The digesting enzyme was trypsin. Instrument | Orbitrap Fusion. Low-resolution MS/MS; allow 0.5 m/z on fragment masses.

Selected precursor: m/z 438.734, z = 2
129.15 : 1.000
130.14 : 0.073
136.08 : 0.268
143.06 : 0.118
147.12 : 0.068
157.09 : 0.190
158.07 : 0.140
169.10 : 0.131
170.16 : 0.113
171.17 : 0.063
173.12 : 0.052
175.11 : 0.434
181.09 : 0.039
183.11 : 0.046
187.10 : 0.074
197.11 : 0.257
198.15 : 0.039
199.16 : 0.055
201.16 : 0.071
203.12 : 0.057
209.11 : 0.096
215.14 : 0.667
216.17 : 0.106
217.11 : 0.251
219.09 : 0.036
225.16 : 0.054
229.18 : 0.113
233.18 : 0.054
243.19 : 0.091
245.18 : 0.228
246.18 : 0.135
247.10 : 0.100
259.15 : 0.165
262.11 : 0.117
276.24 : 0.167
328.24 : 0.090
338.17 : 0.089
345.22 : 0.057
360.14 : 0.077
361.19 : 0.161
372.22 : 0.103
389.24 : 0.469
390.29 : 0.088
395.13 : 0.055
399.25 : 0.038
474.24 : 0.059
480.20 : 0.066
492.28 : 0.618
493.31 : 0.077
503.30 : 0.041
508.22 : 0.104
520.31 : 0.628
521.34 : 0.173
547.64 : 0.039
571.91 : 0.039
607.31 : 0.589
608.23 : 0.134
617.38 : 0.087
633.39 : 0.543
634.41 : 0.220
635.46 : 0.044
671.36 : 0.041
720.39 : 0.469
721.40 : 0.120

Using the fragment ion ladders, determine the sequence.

The precursor ion at m/z 438.734 carries charge 2+, so its neutral mass is 875.453 Da.

y ladder (C-terminus first), start = water + proton (19.018):
y1 175.11: +156.09 = R
y2 262.11: +87.00 = S
y3 361.19: +99.08 = V
y4 492.28: +131.09 = M
y5 607.31: +115.03 = D
y6 720.39: +113.08 = L/I
What is left from the last y ion to MH+: 156.07 = a gap, perhaps R, or G + V

Sequence with mass gaps: [gap 156.07]LDMVSR. Mass does not tell L from I, so L stands for either.

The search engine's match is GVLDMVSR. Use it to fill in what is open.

156.07: GV, 156.090 by calculation
Its calculated mass is 875.453 Da, and the precursor gives 875.453.

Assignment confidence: 99%
Fragment ions: [(129.15, "a(2)"), (157.09, "b(2)"), (175.11, "y(1)"), (262.11, "y(2)"), (361.19, "y(3)"), (474.24, "y(4)-18"), (492.28, "y(4)"), (493.31, "y(4) 13C"), (607.31, "y(5)"), (608.23, "y(5) 13C"), (720.39, "y(6)"), (721.40, "y(6) 13C")]